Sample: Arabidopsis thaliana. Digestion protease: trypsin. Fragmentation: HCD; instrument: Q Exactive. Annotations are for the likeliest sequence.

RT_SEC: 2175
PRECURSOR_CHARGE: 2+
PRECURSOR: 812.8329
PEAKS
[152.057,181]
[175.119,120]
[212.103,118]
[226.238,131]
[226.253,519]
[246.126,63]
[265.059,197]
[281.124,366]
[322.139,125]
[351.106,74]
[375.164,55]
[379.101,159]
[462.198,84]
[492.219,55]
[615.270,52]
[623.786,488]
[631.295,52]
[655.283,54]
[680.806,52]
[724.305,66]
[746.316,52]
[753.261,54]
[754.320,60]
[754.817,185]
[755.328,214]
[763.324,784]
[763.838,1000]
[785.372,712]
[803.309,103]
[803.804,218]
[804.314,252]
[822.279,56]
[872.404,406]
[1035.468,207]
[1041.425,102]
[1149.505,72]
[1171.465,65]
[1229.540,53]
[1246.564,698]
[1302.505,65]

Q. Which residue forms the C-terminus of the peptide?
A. Arginine, written R.

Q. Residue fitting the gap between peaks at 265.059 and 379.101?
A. The spacing comes out at 114.042. That corresponds to asparagine (N), residue mass 114.043.

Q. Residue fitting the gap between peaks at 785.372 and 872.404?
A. The observed gap, 87.032, agrees with the residue mass of serine (S), 87.032.

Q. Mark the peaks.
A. 175.119 (y1) | 212.103 (internal PN) | 265.059 (b2) | 281.124 (b3-H3PO4) | 351.106 (a3) | 375.164 (internal PNY) | 379.101 (b3) | 462.198 (internal PNYS) | 492.219 (b5-H3PO4) | 615.270 (y12-NH3^2) | 623.786 (y12^2) | 631.295 (y6) | 655.283 (b6-H3PO4) | 680.806 (y13^2) | 753.261 (b6) | 763.838 (prec-H3PO4^2) | 785.372 (y8) | 804.314 (prec-NH3^2) | 822.279 (b7-H2O) | 872.404 (y9) | 1035.468 (y10) | 1149.505 (y11) | 1229.540 (y12-NH3) | 1246.564 (y12)

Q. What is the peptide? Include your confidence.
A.
#1 S(ph)PNPNYSPGGPAAC(cam)R, 99%

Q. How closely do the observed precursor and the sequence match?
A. The calculated m/z equals 812.8323; accordingly, the error equals +0.7 ppm.

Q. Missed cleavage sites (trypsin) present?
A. No, none.

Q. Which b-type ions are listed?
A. b2, b3 and b6.